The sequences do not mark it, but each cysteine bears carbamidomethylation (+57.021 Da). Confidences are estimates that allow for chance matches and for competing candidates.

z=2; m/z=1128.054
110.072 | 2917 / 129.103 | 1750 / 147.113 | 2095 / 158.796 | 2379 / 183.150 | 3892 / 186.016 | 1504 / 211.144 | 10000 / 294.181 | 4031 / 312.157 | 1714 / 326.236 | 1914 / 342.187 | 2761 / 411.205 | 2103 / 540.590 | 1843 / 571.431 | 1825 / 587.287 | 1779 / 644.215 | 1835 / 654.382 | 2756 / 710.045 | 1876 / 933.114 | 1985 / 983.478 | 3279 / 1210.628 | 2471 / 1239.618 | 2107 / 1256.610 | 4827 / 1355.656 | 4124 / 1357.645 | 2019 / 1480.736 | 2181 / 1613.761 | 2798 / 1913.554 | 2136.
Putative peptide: DVPLMSGTVVCIGDEFLQFK (confidence 0.90)
Chemical formula: C101H159N23O31S2
Calculated mass: 2254.1014 Da
Matched intensity: 34%
Cleavages seen: 6 of 19
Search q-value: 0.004
Precursor neutral mass: 2254.093 Da
Order taken from the database: D1-P3, L4-V9, C11-I12, G13-Q18
Peak assignments: 1256.610 -> y10, 1355.656 -> y11, 294.181 -> y2, 983.478 -> y8, 342.187 -> internal-PLM, 147.113 -> y1, 587.287 -> internal-PLMSGT, 129.103 -> y1-18, 312.157 -> b3

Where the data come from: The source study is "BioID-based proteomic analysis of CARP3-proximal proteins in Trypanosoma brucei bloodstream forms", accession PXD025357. The sample material stems from Trypanosoma brucei. Recorded for this sample: material: cells; time: bloodstream form. enzyme=trypsin. What were the spectra measured on? Q Exactive. Processing: isotope clusters collapsed and converted to charge 1; other peaks left as measured.